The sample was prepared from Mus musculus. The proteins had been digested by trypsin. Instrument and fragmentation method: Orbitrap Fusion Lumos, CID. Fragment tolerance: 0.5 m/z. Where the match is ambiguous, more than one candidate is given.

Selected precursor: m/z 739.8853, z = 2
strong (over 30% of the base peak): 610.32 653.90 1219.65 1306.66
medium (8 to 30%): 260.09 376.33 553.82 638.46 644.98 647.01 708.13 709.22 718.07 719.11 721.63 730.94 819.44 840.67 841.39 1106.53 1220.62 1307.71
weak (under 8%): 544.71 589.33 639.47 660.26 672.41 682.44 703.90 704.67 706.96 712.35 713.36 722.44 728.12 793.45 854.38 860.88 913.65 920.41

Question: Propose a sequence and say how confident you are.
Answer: [+229.1629]-VTNGAFTGEISPG
Confidence in the match: 99%
Lower-ranked matches: none

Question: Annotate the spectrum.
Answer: 260.09 y3; 660.26 y7; 672.41 b5; 819.44 b6; 920.41 b7; 1106.53 b9; 1219.65 b10; 1306.66 b11; 730.94 precursor-H2O^2; 1220.62 b10 iso1; 1307.71 b11 iso1

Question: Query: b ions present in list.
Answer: b5, b6, b7, b9, b10 and b11.

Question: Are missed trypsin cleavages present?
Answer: No, none.

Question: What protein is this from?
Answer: Triosephosphate isomerase (Tpi1, P17751), residues 70 to 82.

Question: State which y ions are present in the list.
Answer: y3 and y7.